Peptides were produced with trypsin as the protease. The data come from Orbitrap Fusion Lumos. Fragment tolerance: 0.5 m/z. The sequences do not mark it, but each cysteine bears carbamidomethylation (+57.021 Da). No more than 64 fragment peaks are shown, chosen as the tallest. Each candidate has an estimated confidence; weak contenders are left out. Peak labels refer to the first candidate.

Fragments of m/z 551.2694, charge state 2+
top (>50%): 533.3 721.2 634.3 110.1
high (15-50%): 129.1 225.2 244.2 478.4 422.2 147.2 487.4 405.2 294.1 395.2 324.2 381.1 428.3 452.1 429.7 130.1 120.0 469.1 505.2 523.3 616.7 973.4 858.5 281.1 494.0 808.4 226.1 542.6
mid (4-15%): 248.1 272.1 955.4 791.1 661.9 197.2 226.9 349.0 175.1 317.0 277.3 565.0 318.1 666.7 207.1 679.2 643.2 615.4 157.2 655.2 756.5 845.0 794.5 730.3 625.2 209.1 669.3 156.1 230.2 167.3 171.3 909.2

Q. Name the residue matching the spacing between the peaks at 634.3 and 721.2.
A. A residue mass of 87.0, that of serine (S), matches the observed gap of 86.9.

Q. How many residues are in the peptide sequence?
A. It has 9 residues.

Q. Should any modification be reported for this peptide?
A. No modifications to list.

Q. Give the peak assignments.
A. 721.2: y6 | 634.3: y5 | 110.1: immonium H | 129.1: y1-H2O | 244.2: b2 | 478.4: b8(2+) or y8-H2O(2+) | 422.2: y3 | 147.2: y1 | 487.4: y8(2+) | 294.1: y2 | 381.1: b3 | 429.7: y7(2+) | 120.0: immonium F | 973.4: y8 | 858.5: y7 | 808.4: b7 | 955.4: b8

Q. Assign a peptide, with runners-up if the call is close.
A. KDHSPDQFK
ID confidence: 99%

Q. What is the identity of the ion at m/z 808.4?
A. m/z: 808.4 | Ion: b7 | Description: the first 7 residues (KDHSPDQ), charge 1+

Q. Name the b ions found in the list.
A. b2, b3, b7 and b8.

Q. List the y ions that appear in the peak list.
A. y1, y2, y3, y5, y6, y7 and y8.

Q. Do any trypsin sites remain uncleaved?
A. 1 altogether: after K1.